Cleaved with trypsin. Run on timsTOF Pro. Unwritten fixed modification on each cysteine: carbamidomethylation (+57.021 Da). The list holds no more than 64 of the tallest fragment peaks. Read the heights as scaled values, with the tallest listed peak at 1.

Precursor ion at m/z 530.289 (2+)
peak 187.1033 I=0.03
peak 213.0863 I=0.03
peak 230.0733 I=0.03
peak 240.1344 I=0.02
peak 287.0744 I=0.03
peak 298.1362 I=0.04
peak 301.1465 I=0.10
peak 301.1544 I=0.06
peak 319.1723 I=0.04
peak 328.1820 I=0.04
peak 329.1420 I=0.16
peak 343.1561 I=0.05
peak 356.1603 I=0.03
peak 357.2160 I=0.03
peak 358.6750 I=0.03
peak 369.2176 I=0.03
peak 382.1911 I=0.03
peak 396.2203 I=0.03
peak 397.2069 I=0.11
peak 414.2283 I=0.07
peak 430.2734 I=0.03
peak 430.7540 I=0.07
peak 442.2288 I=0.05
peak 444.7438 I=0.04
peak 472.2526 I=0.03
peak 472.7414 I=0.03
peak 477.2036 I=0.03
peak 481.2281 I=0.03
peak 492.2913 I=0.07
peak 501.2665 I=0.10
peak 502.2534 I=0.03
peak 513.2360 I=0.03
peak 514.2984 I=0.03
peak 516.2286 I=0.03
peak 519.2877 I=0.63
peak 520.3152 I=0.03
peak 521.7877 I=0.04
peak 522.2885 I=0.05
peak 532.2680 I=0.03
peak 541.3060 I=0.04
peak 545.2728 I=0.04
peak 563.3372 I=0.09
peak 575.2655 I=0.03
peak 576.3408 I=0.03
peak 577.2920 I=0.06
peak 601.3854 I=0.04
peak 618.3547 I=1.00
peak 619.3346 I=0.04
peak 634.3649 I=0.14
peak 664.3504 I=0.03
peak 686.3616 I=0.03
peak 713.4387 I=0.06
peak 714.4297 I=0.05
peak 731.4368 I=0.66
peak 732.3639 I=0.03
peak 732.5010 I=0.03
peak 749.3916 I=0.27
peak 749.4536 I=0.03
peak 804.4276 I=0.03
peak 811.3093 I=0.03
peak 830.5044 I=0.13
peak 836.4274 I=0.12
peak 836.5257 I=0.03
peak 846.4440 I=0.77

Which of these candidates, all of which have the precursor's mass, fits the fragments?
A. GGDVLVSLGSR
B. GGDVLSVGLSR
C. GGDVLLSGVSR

Result: A, GGDVLVSLGSR. The b and y ion matches total 8 for A, 6 for B and 6 for C.

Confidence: very high, 99%
Peak annotations:
b3 230.0733
y3 319.1723
b4 329.1420
y7-H2O²⁺ 357.2160
b5 442.2288
y5-NH3 502.2534
y5 519.2877
y6 618.3547
y7-H2O 713.4387
y7 731.4368
y8 830.5044